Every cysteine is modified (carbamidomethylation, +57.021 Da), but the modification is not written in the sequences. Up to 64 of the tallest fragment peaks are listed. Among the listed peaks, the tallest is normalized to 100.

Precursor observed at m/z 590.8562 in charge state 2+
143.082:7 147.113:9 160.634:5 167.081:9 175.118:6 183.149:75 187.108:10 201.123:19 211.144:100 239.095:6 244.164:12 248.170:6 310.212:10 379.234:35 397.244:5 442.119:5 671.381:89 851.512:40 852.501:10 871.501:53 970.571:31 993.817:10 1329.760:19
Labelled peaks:
y1+	175.118
a2+	183.149
internal-VS	187.108
internal-SL	201.123
b2+	211.144
b3+	310.212
b4-H2O+	379.234
b4+	397.244
y7+	671.381
y9+	871.501
y10+	970.571
Proposed sequence: (+26)-ALVSLPTGAGIR
Reliability: 35%

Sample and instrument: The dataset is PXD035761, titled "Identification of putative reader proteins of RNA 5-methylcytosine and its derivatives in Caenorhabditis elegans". organism=Caenorhabditis elegans. Experimental condition: material: whole worm lysate, RNA bait pulldown; time: gravid adult; medium: NGM plates with E. coli HB101. Proteolytic enzyme: trypsin. The spectra were recorded on Q Exactive. The peak lists were processed by MaxQuant, which moves fragments of known charge to their 1+ m/z.